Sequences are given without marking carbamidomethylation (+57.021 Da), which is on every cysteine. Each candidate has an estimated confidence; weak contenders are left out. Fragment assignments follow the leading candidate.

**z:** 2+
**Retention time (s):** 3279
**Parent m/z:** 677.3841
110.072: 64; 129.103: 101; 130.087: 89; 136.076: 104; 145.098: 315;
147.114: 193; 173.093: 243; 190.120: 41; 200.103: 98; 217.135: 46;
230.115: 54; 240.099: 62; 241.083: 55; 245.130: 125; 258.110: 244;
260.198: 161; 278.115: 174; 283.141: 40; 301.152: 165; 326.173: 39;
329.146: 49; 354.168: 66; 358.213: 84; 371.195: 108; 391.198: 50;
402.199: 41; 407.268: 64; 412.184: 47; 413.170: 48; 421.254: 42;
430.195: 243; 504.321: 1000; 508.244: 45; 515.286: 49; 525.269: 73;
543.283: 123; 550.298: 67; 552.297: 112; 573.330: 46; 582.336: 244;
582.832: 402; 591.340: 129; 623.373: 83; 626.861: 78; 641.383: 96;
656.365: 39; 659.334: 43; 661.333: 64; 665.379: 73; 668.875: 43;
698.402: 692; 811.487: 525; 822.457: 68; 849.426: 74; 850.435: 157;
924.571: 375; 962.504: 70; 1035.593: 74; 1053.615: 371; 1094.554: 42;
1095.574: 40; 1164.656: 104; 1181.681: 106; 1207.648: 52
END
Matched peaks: y1 147.11, y2 260.20, y3 407.27, y4 504.32, y5 641.38, y6 698.40, y7 811.49, y8 924.57, y9 1053.62, y10 1181.68, y10(2+) 591.34, y11(2+) 626.86, b2 173.09, b3 301.15, b4 430.20, b5 543.28, b6 656.37, b11 1207.65, y1-H2O 129.10, y1-NH3 130.09, y10-NH3 1164.66, y10-H2O(2+) 582.34, y10-NH3(2+) 582.83, b3-H2O 283.14, b4-H2O 412.18, b4-NH3 413.17, b5-H2O 525.27, a2 145.10, a4 402.20, a5 515.29, parent-NH3(2+) 668.88, internal AQ 200.10, internal PF-CO 217.14, internal QE-CO 230.12, internal QE-H2O 240.10, internal PF 245.13, internal QE 258.11, internal AQE 329.15, internal PFL 358.21, internal QEL 371.20, imm H 110.07
Hits: {"TAQELLGHPFLK": "99%"}
PTMs: none | Formula: C63H100N16O17 | Monoisotopic mass: 1352.7452 Da | Mass error: +6.2 ppm | Share of listed intensity explained: 82% | Cleavages seen: 11 of 11 | Protein's organism: Homo sapiens | Residues whose order the peaks leave open: none

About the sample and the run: The sample was sourced from Homo sapiens. Precursors were fragmented using HCD.